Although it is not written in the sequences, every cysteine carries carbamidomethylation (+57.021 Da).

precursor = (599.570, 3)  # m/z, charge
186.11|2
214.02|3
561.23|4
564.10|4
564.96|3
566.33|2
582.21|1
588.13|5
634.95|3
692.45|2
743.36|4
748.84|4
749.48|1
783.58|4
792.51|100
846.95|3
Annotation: 634.95 = y10^2+ | 692.45 = y11^2+ | 748.84 = y12^2+ | 792.51 = y13^2+ | 214.02 = b2 | 588.13 = y5-H3PO4 | 743.36 = y13-H3PO4^2+ | 186.11 = a2
Candidate peptides:
1) NVSLDSHDENS[+79.9663]DQEK [55%]
2) NVSLDS[+79.9663]HDENSDQEK [30%]
Measured neutral mass: 1795.688 Da

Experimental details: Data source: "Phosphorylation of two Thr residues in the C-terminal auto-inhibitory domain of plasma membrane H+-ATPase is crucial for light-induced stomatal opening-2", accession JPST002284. The sample was prepared from Arabidopsis thaliana. Sample details: material: guard cell protoplasts; extract: phosphopeptide enrichment (HAMMOC titania). Proteins were proteolysed with trypsin. The mass spectrometer was LTQ Orbitrap. Fragment tolerance: 0.5 m/z.